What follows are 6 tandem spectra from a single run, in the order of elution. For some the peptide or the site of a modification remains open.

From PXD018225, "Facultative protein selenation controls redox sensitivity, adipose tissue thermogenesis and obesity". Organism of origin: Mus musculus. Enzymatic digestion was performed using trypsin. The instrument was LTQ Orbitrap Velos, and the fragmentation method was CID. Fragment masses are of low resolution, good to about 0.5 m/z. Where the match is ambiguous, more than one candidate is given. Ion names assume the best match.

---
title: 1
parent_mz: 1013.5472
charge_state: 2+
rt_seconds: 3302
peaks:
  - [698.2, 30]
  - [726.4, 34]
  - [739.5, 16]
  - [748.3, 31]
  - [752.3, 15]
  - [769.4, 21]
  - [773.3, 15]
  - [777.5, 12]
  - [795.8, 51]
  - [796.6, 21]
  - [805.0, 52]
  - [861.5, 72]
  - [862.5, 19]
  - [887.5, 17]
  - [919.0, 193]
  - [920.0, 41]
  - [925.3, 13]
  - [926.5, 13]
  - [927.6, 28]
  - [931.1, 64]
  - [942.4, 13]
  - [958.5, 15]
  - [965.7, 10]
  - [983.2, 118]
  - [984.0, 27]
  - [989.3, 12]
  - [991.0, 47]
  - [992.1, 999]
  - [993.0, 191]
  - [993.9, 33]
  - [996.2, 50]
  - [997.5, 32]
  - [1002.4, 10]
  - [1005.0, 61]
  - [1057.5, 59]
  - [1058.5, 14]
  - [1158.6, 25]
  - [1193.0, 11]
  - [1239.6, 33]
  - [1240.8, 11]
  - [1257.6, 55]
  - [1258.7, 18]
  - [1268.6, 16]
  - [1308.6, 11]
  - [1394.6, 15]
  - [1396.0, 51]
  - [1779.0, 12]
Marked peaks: no ion series assigned
Likeliest peptide: no peptide assigned
Measured neutral mass: 2025.080 Da

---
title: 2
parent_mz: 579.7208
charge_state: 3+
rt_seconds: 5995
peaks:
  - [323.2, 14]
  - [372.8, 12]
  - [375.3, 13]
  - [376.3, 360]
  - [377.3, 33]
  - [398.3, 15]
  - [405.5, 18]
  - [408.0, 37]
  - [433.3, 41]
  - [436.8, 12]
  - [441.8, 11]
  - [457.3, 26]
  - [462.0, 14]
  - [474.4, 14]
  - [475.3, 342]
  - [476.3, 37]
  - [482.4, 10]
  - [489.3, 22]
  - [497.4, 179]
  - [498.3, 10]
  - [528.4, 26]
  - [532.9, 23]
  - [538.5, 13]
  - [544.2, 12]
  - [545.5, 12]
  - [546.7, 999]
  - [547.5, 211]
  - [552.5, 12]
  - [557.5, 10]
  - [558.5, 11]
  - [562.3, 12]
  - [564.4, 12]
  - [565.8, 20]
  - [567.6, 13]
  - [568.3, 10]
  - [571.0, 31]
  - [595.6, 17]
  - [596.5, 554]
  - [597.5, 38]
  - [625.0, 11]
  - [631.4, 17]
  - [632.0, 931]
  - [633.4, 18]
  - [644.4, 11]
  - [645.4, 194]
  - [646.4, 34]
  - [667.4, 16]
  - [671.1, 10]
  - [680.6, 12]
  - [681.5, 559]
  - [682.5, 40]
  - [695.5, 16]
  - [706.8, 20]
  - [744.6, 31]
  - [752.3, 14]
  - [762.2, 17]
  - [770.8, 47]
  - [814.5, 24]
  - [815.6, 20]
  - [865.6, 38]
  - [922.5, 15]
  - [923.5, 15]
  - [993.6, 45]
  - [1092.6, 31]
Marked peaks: no ion series assigned
Likeliest peptide: unassigned
Measured neutral mass: 1736.141 Da

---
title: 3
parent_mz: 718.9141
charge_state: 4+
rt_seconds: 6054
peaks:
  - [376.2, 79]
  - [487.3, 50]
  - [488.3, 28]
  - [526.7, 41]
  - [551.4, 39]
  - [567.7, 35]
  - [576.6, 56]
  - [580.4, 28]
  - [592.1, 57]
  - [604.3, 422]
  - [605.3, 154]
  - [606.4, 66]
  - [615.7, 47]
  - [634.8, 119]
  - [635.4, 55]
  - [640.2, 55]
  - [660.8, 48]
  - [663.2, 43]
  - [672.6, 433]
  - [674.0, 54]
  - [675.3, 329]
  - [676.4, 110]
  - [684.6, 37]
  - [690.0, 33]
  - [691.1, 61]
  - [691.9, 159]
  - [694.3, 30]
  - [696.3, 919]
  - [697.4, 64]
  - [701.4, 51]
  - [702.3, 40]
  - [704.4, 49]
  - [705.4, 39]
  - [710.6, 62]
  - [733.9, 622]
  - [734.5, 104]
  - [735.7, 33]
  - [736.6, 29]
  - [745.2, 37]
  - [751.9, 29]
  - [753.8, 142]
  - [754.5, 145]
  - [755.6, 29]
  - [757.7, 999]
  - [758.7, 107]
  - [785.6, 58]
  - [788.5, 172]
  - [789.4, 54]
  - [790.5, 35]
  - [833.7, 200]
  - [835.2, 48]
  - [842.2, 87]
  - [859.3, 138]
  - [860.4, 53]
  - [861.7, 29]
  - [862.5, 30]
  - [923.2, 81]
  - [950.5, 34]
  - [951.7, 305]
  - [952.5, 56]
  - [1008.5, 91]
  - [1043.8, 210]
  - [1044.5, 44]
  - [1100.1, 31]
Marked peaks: no ion series assigned
Likeliest peptide: none found
Measured neutral mass: 2871.627 Da

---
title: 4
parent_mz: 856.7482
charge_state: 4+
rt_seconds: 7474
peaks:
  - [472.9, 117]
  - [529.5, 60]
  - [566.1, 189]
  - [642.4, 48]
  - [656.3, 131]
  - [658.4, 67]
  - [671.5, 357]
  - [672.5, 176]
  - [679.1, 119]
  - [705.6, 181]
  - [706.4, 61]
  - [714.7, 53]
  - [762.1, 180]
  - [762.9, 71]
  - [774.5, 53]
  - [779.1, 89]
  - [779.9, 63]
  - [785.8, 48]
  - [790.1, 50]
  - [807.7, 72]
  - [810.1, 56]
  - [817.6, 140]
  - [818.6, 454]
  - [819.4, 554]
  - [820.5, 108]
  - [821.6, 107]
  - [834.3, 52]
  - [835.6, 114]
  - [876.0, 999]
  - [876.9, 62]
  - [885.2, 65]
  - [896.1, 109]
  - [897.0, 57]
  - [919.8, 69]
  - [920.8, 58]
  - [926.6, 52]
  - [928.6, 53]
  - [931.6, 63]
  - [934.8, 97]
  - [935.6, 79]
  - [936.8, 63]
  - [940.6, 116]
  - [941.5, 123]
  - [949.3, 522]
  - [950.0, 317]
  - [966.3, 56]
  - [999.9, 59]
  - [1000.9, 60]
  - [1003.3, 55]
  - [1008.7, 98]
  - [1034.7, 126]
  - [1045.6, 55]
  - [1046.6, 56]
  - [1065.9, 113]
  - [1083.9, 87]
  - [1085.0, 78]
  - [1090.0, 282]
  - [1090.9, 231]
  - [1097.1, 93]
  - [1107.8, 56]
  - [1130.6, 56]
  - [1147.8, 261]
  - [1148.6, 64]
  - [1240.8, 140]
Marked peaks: no ion series assigned
Likeliest peptide: not identified
Measured neutral mass: 3422.964 Da

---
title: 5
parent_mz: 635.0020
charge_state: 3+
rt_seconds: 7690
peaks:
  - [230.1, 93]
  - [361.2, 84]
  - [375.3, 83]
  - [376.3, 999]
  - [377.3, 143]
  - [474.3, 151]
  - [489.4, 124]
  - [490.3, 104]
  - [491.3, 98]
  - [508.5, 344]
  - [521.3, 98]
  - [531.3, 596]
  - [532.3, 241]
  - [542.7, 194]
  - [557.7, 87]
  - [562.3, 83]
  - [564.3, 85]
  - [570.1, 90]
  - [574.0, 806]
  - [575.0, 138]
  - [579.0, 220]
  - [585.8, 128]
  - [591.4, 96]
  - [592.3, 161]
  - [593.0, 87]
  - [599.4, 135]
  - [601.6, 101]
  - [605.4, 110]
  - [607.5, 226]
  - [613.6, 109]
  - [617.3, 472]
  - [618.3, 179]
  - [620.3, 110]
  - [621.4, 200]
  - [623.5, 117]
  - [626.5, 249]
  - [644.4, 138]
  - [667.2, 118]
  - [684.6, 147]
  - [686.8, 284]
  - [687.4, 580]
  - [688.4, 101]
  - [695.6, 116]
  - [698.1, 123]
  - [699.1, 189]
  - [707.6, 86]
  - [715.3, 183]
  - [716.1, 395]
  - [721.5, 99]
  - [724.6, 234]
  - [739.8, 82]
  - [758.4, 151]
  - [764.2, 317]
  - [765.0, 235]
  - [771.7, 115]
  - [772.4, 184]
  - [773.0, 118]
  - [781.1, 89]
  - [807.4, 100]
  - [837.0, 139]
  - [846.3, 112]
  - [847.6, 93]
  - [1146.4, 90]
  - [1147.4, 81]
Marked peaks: 361.2 y3 +EGR, 474.3 y4 +L, 531.3 y5 +G, 644.4 y6 +L, 508.5 b6²⁺, 1146.4 b7 +M, 574.0 b7²⁺, 686.8 b9²⁺ +IL, 715.3 b10²⁺ +G, 532.3 y5 M+1, 1147.4 b7 M+1
Likeliest peptide: (+229.16)-NAC(+125.05)QMLMILGLEGR
Reliability: 85%
Alternative assignments: anything else - 15%
Modified residues: a TMT 6/10/11-plex tag on the N-terminus and N-ethylmaleimide on C3
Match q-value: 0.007
Measured neutral mass: 1901.984 Da
Residues the ladder does not order: N1-L6, E12-R14

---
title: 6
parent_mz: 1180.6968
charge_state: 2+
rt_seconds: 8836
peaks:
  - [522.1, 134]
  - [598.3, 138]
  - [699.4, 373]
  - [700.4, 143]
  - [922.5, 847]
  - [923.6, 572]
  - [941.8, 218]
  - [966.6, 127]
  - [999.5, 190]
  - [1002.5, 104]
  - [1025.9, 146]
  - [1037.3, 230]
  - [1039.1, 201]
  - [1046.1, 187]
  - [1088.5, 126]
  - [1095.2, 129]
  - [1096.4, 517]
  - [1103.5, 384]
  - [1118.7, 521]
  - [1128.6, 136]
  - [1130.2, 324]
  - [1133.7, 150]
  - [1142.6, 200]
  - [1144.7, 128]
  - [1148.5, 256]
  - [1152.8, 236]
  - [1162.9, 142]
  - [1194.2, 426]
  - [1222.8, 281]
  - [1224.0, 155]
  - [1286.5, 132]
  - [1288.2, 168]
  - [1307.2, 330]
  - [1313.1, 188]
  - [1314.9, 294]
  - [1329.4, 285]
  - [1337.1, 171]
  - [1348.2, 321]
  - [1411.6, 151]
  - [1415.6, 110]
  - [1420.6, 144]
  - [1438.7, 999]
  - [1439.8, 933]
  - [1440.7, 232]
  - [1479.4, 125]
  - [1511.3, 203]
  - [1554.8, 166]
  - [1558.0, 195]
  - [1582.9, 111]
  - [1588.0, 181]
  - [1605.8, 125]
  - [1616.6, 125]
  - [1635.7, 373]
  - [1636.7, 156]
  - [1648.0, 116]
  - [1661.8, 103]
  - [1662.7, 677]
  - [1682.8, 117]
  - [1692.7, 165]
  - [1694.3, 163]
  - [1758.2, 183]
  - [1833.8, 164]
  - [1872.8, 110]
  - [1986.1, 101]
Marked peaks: no ion series assigned
Likeliest peptide: no peptide assigned
Measured neutral mass: 2359.379 Da